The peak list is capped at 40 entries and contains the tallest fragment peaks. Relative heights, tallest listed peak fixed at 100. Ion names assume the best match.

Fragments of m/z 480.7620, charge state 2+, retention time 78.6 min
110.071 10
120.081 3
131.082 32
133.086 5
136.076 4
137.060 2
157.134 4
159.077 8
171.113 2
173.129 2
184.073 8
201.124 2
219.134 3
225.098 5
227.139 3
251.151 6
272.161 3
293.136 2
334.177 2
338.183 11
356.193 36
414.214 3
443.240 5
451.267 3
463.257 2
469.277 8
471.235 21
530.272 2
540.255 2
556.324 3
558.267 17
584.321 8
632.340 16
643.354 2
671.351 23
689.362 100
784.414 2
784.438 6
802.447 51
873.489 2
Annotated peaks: {"110.07": "immonium H", "131.08": "a2", "136.08": "immonium Y", "159.08": "b2", "171.11": "internal-LG", "201.12": "y2-H2O", "219.13": "y2", "225.10": "internal-HS", "251.15": "internal-LH", "272.16": "b3", "334.18": "internal-LGY", "338.18": "y3-H2O", "356.19": "y3", "414.21": "internal-YLH", "451.27": "y4-H2O", "469.28": "y4", "471.24": "internal-GYLH", "632.34": "y5", "671.35": "y6-H2O", "689.36": "y6", "784.44": "y7-H2O", "802.45": "y7", "873.49": "y8"}
Matches:
- SALGYLHSL | 50%
- SAIGYIHSL | 30%
- SAIGYLHSL | 10%
- SALGYLHSI | 10%
I/L variants: identical fragment masses.
Precursor neutral mass: 959.509 Da

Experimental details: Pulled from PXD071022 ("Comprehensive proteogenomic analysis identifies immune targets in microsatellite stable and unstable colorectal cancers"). Organism of origin: Homo sapiens. The sample: material: primary tumor tissue (colon); clinical group: colorectal adenocarcinoma; extract: HLA class I peptides (W6/32 immunoprecipitation). The peptides under study were measured in the absence of a protease digestion step. For these measurements the instrument was Orbitrap Ascend.